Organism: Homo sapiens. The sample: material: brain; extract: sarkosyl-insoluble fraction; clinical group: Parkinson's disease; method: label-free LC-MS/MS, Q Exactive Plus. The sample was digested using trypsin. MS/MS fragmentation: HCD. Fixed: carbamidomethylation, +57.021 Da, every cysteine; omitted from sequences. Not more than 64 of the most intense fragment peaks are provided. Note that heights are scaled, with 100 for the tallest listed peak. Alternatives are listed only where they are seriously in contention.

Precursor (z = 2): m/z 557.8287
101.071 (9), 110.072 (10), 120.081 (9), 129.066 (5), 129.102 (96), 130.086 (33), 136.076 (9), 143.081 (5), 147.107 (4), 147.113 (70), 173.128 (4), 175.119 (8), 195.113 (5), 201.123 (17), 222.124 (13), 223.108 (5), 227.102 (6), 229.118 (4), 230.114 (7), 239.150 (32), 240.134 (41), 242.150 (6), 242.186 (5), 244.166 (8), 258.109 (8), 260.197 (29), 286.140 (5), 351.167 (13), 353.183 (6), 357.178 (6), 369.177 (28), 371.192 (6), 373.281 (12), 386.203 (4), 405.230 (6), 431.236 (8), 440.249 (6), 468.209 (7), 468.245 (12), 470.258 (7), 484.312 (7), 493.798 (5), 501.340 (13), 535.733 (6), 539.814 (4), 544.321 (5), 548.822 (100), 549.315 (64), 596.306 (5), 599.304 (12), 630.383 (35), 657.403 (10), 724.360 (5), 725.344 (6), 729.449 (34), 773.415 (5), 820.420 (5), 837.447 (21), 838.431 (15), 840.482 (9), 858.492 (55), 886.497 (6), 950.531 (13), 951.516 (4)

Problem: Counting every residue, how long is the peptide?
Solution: Its length is 9 residues.

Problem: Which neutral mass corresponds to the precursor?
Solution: Using (m/z − 1.00728) × 2, the mass is 1113.643 Da.

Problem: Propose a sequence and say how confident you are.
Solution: QKEVEQLIK [confident]

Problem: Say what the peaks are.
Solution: y1 = 147.113, y2 = 260.197, y3 = 373.281, y4 = 501.340, y5 = 630.383, y6 = 729.449, y7 = 858.492, y8²⁺ = 493.798, b3 = 386.203, y1-H2O = 129.102, y1-NH3 = 130.086, y2-H2O = 242.186, y4-NH3 = 484.312, y7-H2O = 840.482, b2-H2O = 239.150, b2-NH3 = 240.134, b3-NH3 = 369.177, b4-NH3 = 468.245, b5-H2O = 596.306, b6-H2O = 724.360, b6-NH3 = 725.344, b7-H2O = 837.447, b7-NH3 = 838.431, b8-H2O = 950.531, b8-NH3 = 951.516, a1 = 101.071, precursor-H2O²⁺ = 548.822, precursor-NH3²⁺ = 549.315, EV-CO internal = 201.123, EV internal = 229.118, EQ-CO internal = 230.114, QL internal = 242.150, EQ internal = 258.109, EQL-H2O internal = 353.183, VEQ internal = 357.178, EQL internal = 371.192, VEQL internal = 470.258

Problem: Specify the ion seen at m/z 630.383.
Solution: m/z 630.383 is due to y5, that is, the last 5 residues (EQLIK), charge 1+.